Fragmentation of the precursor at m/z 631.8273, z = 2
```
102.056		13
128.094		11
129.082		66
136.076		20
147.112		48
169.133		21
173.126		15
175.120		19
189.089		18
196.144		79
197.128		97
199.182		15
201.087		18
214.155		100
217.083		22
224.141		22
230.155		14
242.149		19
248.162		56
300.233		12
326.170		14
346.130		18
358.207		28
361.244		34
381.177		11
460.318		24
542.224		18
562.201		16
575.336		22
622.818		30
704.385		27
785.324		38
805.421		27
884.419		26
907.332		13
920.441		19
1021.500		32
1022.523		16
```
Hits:
1. QITDTEDVLTK [high]
Chemical formula: C53H91N13O22; Precursor mass error: -0.1 ppm; Matched intensity: 51%; Bond coverage: 9 of 10; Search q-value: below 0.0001; Protein's organism: Streptococcus pneumoniae; Residues whose order the peaks leave open: Q1-I2
Peaks accounted for:
102.056  imm E
147.112  y1+
189.089  TD-CO internal
214.155  a2+
217.083  TD internal
224.141  b2-H2O+
242.149  b2+
248.162  y2+
326.170  b3-NH3+
361.244  y3+
460.318  y4+
575.336  y5+
622.818  parent-H2O++
704.385  y6+
785.324  b7-H2O+
805.421  y7+
920.441  y8+
1021.500  y9+

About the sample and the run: Organisms in this study: Streptococcus pneumoniae TIGR4 and Streptococcus pneumoniae D39. Sample conditions: strain: TIGR4; genotype: wild type; material: cell lysate; extract: size-exclusion fractions 4-5, >10 kDa, SDS-PAGE band. The protein sample was treated with trypsin for digestion. Spectra from Q Exactive HF.